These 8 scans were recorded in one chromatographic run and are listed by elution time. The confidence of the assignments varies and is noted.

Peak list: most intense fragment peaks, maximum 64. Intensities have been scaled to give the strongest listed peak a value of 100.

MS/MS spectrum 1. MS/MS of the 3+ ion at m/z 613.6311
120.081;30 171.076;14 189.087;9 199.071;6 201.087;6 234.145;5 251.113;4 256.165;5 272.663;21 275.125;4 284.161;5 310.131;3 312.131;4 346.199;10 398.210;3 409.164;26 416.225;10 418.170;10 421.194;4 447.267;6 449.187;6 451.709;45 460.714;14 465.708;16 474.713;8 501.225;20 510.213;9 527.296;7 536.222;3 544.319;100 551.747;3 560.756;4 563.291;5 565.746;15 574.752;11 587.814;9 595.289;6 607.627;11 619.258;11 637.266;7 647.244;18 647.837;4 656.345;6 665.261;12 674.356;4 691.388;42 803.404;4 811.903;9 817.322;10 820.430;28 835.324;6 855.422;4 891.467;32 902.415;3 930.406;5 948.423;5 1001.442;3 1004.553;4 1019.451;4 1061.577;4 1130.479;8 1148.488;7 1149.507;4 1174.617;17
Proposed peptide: ESSSHHP(ox)GIAEFPSRGK
Posterior probability: 90%
Matched intensity: 81%; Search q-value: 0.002; Organism: Homo sapiens
Assignments:
120.081;30(Imm-F) 171.076;14(internal-P(ox)G) 189.087;9(a2) 199.071;6(b2-H2O) 201.087;6(internal-AE) 234.145;5(unknown) 251.113;4(internal-HP(ox)) 256.165;5(unknown) 272.663;21(y5^2) 275.125;4(internal-HH) 284.161;5(internal-P(ox)GI) 310.131;3(unknown) 312.131;4(internal-SSH) 346.199;10(y6^2) 398.210;3(unknown) 409.164;26(b8-H2O^2) 416.225;10(unknown) 418.170;10(b8^2) 421.194;4(unknown) 447.267;6(y4) 449.187;6(internal-SSHH) 451.709;45(unknown) 460.714;14(unknown) 465.708;16(b9-H2O^2) 474.713;8(b9^2) 501.225;20(b10-H2O^2) 510.213;9(unknown) 527.296;7(y5-NH3) 536.222;3(unknown) 544.319;100(y5) 551.747;3(unknown) 560.756;4(unknown) 563.291;5(unknown) 565.746;15(b11-H2O^2) 574.752;11(b11^2) 587.814;9(y11^2) 595.289;6(unknown) 607.627;11(precursor-H2O^3) 619.258;11(unknown) 637.266;7(a6) 647.244;18(b6-H2O) 647.837;4(y12-NH3^2) 656.345;6(y12^2) 665.261;12(b6) 674.356;4(y6-NH3) 691.388;42(y6) 803.404;4(y7-NH3) 811.903;9(y15^2) 817.322;10(b8-H2O) 820.430;28(y7) 835.324;6(b8) 855.422;4(y16^2) 891.467;32(y8) 902.415;3(unknown) 930.406;5(b9-H2O) 948.423;5(b9) 1001.442;3(b10-H2O) 1004.553;4(y9) 1019.451;4(b10) 1061.577;4(y10) 1130.479;8(b11-H2O) 1148.488;7(b11) 1149.507;4(unknown) 1174.617;17(y11)

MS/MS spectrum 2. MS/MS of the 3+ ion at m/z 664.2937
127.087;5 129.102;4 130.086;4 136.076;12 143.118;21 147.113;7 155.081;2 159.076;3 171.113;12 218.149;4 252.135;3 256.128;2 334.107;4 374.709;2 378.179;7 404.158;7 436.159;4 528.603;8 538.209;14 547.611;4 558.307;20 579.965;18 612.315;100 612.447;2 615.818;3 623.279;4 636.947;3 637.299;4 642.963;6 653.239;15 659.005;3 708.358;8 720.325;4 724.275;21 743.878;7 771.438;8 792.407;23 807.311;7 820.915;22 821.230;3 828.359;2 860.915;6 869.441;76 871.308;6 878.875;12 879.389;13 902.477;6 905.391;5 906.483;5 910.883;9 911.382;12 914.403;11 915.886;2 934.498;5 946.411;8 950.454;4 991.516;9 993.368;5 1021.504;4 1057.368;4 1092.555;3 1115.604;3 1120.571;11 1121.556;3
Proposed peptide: VATLRETYGEM(ox)ADC(cam)C(cam)AK
Posterior probability: 99%
Matched intensity: 36%; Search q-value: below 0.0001; Organism: Homo sapiens
Assignments:
127.087;5(unknown) 129.102;4(y1-H2O) 130.086;4(y1-NH3) 136.076;12(Imm-Y) 143.118;21(a2) 147.113;7(y1) 155.081;2(unknown) 159.076;3(unknown) 171.113;12(b2) 218.149;4(y2) 252.135;3(unknown) 256.128;2(unknown) 334.107;4(internal-GEM(ox)) 374.709;2(unknown) 378.179;7(y3) 404.158;7(y7-CH4SO^2) 436.159;4(y7^2) 528.603;8(unknown) 538.209;14(y4) 547.611;4(unknown) 558.307;20(unknown) 579.965;18(unknown) 612.315;100(unknown) 612.447;2(unknown) 615.818;3(unknown) 623.279;4(unknown) 636.947;3(unknown) 637.299;4(unknown) 642.963;6(precursor-CH4SO^3) 653.239;15(y5) 659.005;3(unknown) 708.358;8(unknown) 720.325;4(unknown) 724.275;21(y6) 743.878;7(unknown) 771.438;8(b7) 792.407;23(unknown) 807.311;7(y7-CH4SO) 820.915;22(unknown) 821.230;3(unknown) 828.359;2(unknown) 860.915;6(unknown) 869.441;76(unknown) 871.308;6(y7) 878.875;12(unknown) 879.389;13(unknown) 902.477;6(unknown) 905.391;5(unknown) 906.483;5(unknown) 910.883;9(y15^2) 911.382;12(y15^2 13C) 914.403;11(y16-CH4SO^2) 915.886;2(unknown) 934.498;5(b8) 946.411;8(y16^2) 950.454;4(unknown) 991.516;9(b9) 993.368;5(unknown) 1021.504;4(unknown) 1057.368;4(y9) 1092.555;3(unknown) 1115.604;3(unknown) 1120.571;11(b10) 1121.556;3(unknown)

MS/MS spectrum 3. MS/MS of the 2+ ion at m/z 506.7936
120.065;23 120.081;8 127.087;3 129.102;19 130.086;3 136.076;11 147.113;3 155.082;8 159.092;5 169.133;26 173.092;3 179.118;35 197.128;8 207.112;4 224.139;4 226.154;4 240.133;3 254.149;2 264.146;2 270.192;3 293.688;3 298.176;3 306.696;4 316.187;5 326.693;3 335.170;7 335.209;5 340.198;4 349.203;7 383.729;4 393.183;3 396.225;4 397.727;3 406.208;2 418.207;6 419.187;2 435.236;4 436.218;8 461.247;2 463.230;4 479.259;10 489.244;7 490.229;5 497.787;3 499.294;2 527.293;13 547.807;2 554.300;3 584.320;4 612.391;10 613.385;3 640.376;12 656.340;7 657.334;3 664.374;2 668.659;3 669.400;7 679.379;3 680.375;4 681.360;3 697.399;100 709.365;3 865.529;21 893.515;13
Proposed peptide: LREQLGPVT
Posterior probability: 98%
Matched intensity: 47%; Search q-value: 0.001; Organism: Homo sapiens
Assignments:
120.065;23(y1) 120.081;8(unknown) 127.087;3(unknown) 129.102;19(unknown) 130.086;3(unknown) 136.076;11(unknown) 147.113;3(unknown) 155.082;8(unknown) 159.092;5(unknown) 169.133;26(unknown) 173.092;3(unknown) 179.118;35(unknown) 197.128;8(unknown) 207.112;4(unknown) 224.139;4(unknown) 226.154;4(unknown) 240.133;3(unknown) 254.149;2(internal-GPV) 264.146;2(b4^2) 270.192;3(b2) 293.688;3(unknown) 298.176;3(y3-H2O) 306.696;4(unknown) 316.187;5(y3) 326.693;3(unknown) 335.170;7(unknown) 335.209;5(unknown) 340.198;4(b6-H2O^2) 349.203;7(b6^2) 383.729;4(unknown) 393.183;3(unknown) 396.225;4(internal-QLGP) 397.727;3(b7^2) 406.208;2(unknown) 418.207;6(unknown) 419.187;2(unknown) 435.236;4(unknown) 436.218;8(unknown) 461.247;2(unknown) 463.230;4(unknown) 479.259;10(unknown) 489.244;7(unknown) 490.229;5(unknown) 497.787;3(precursor-H2O^2) 499.294;2(a4) 527.293;13(b4) 547.807;2(unknown) 554.300;3(unknown) 584.320;4(unknown) 612.391;10(unknown) 613.385;3(unknown) 640.376;12(b5) 656.340;7(unknown) 657.334;3(unknown) 664.374;2(unknown) 668.659;3(unknown) 669.400;7(a6) 679.379;3(b6-H2O) 680.375;4(b6-NH3) 681.360;3(unknown) 697.399;100(b6) 709.365;3(unknown) 865.529;21(a8) 893.515;13(b8)

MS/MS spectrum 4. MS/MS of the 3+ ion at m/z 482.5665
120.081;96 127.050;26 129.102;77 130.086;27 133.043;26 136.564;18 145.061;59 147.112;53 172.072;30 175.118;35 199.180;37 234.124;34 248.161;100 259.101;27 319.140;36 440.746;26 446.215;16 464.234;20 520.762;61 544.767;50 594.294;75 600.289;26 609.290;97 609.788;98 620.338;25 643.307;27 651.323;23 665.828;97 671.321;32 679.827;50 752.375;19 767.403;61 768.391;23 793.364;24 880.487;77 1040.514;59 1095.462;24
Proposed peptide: SGNFC(cam)LFRSETK
Posterior probability: 99%
Matched intensity: 63%; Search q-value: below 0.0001; Organism: Homo sapiens
Assignments:
120.081;96(Imm-F) 127.050;26(b2-H2O) 129.102;77(y1-H2O) 130.086;27(y1-NH3) 133.043;26(Imm-C(cam)) 136.564;18(unknown) 145.061;59(b2) 147.112;53(y1) 172.072;30(internal-GN) 175.118;35(unknown) 199.180;37(unknown) 234.124;34(unknown) 248.161;100(y2) 259.101;27(b3) 319.140;36(internal-GNF) 440.746;26(y7^2) 446.215;16(unknown) 464.234;20(y4) 520.762;61(y8^2) 544.767;50(unknown) 594.294;75(y9^2) 600.289;26(unknown) 609.290;97(unknown) 609.788;98(unknown) 620.338;25(y5) 643.307;27(unknown) 651.323;23(y10^2) 665.828;97(unknown) 671.321;32(y11-NH3^2) 679.827;50(y11^2) 752.375;19(unknown) 767.403;61(y6) 768.391;23(unknown) 793.364;24(unknown) 880.487;77(y7) 1040.514;59(y8) 1095.462;24(unknown)

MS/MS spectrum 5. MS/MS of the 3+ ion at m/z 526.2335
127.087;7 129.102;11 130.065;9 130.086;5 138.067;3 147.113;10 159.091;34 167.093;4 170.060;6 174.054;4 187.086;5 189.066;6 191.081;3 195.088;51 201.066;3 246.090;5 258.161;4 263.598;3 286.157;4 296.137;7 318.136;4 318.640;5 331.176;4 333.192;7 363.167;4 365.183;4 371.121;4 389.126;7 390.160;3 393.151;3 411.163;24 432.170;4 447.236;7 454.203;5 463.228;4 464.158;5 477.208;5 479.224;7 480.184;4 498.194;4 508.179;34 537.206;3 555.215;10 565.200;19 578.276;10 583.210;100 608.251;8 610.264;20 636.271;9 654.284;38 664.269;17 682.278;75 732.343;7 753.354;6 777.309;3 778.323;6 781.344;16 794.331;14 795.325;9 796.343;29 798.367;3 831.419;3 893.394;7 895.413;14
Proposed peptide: HGTDDGVVWMNW(diox)K
Posterior probability: 60%
Alternatives: HGTDDGVVW(diox)MNWK [20%]; HGTDDGVVWM(diox)NWK [10%]
Positional isomers that this scan does not fully resolve.
Organism: Homo sapiens
Assignments, taking the likeliest candidate:
127.087;7(unknown) 129.102;11(y1-H2O) 130.065;9(unknown) 130.086;5(y1-NH3) 138.067;3(unknown) 147.113;10(y1) 159.091;34(Imm-W) 167.093;4(a2) 170.060;6(unknown) 174.054;4(unknown) 187.086;5(unknown) 189.066;6(unknown) 191.081;3(unknown) 195.088;51(b2) 201.066;3(unknown) 246.090;5(internal-MN) 258.161;4(internal-VW-CO) 263.598;3(b5^2) 286.157;4(internal-VW) 296.137;7(b3) 318.136;4(unknown) 318.640;5(unknown) 331.176;4(unknown) 333.192;7(unknown) 363.167;4(unknown) 365.183;4(y2) 371.121;4(unknown) 389.126;7(unknown) 390.160;3(y5-NH3^2) 393.151;3(b4-H2O) 411.163;24(b4) 432.170;4(internal-WMN) 447.236;7(unknown) 454.203;5(unknown) 463.228;4(unknown) 464.158;5(internal-MNW(diox)) 477.208;5(unknown) 479.224;7(y3) 480.184;4(unknown) 498.194;4(unknown) 508.179;34(b5-H2O) 537.206;3(unknown) 555.215;10(a6) 565.200;19(b6-H2O) 578.276;10(unknown) 583.210;100(b6) 608.251;8(unknown) 610.264;20(y4) 636.271;9(unknown) 654.284;38(a7) 664.269;17(b7-H2O) 682.278;75(b7) 732.343;7(unknown) 753.354;6(a8) 777.309;3(unknown) 778.323;6(unknown) 781.344;16(b8) 794.331;14(unknown) 795.325;9(unknown) 796.343;29(y5) 798.367;3(unknown) 831.419;3(unknown) 893.394;7(unknown) 895.413;14(y6)

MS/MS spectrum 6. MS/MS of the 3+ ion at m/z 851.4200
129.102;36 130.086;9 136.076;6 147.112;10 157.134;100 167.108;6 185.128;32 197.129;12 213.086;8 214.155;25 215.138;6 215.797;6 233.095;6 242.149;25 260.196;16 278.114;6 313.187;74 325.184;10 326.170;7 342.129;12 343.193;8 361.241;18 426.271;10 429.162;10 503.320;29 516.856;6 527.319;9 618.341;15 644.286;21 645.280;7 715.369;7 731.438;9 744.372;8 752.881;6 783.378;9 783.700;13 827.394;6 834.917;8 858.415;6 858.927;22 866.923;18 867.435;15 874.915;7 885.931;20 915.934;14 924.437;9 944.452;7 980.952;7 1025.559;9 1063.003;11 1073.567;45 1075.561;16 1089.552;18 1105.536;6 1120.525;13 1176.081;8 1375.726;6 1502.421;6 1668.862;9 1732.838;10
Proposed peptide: no confident match

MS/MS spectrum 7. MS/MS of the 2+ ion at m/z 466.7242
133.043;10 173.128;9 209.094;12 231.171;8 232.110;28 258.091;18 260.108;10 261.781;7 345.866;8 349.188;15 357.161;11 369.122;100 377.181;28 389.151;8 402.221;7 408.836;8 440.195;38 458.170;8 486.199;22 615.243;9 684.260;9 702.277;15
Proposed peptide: EPC(cam)VESLV
Posterior probability: 70%
Alternatives: anything else [30%]
Assignments:
133.043;10(Imm-C(cam)) 173.128;9(unknown) 209.094;12(b2-H2O) 231.171;8(y2) 232.110;28(internal-C(cam)V-CO) 258.091;18(internal-PC(cam)) 260.108;10(internal-C(cam)V) 261.781;7(unknown) 345.866;8(unknown) 349.188;15(unknown) 357.161;11(internal-PC(cam)V) 369.122;100(b3-H2O) 377.181;28(unknown) 389.151;8(internal-C(cam)VE) 402.221;7(unknown) 408.836;8(unknown) 440.195;38(unknown) 458.170;8(unknown) 486.199;22(b4) 615.243;9(b5) 684.260;9(b6-H2O) 702.277;15(b6)

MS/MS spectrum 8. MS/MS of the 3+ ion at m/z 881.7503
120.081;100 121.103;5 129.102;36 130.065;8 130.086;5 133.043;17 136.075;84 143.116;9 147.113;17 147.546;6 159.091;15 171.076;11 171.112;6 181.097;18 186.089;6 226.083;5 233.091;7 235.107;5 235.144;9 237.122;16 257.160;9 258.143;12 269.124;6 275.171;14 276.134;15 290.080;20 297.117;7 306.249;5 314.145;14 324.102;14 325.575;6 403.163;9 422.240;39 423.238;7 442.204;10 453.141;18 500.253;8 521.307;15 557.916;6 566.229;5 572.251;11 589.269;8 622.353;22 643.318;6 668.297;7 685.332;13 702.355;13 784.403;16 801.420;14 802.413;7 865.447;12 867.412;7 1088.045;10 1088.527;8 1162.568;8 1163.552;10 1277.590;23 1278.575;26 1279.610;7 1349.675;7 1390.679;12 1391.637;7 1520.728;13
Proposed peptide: ANQQFLVYC(cam)EIDGS(-h2o)GNGWTVFQK
Posterior probability: 65%
Alternatives: ANQQFLVYC(cam)EID(-h2o)GSGNGWTVFQK [20%]; anything else [15%]
Positional isomers that this scan does not fully resolve.
Organism: Homo sapiens
Assignments, taking the likeliest candidate:
120.081;100(Imm-F) 121.103;5(unknown) 129.102;36(y1-H2O) 130.065;8(unknown) 130.086;5(y1-NH3) 133.043;17(Imm-C(cam)) 136.075;84(Imm-Y) 143.116;9(unknown) 147.113;17(y1) 147.546;6(unknown) 159.091;15(Imm-W) 171.076;11(unknown) 171.112;6(unknown) 181.097;18(unknown) 186.089;6(b2) 226.083;5(unknown) 233.091;7(unknown) 235.107;5(unknown) 235.144;9(unknown) 237.122;16(unknown) 257.160;9(y2-H2O) 258.143;12(y2-NH3) 269.124;6(unknown) 275.171;14(y2) 276.134;15(internal-QF) 290.080;20(internal-C(cam)E) 297.117;7(b3-NH3) 306.249;5(unknown) 314.145;14(b3) 324.102;14(internal-YC(cam)) 325.575;6(unknown) 403.163;9(internal-C(cam)EI) 422.240;39(y3) 423.238;7(unknown) 442.204;10(b4) 453.141;18(internal-YC(cam)E) 500.253;8(unknown) 521.307;15(y4) 557.916;6(unknown) 566.229;5(internal-YC(cam)EI) 572.251;11(b5-NH3) 589.269;8(b5) 622.353;22(y5) 643.318;6(unknown) 668.297;7(unknown) 685.332;13(b6-NH3) 702.355;13(b6) 784.403;16(b7-NH3) 801.420;14(b7) 802.413;7(unknown) 865.447;12(y7) 867.412;7(unknown) 1088.045;10(unknown) 1088.527;8(y10-NH3) 1162.568;8(y11) 1163.552;10(unknown) 1277.590;23(y12) 1278.575;26(unknown) 1279.610;7(unknown) 1349.675;7(unknown) 1390.679;12(y13) 1391.637;7(unknown) 1520.728;13(unknown)

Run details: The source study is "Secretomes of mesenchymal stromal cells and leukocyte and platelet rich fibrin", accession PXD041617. Biological source: Homo sapiens. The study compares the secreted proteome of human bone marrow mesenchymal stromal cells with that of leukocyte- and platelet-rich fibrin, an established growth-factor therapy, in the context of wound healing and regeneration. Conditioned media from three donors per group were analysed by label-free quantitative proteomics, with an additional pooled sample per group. The sample: material: L-PRF conditioned medium; extract: conditioned medium, 3 kDa ultrafiltration. Digestion: trypsin. The instrument in this experiment was LTQ Orbitrap Elite; ions were fragmented by HCD.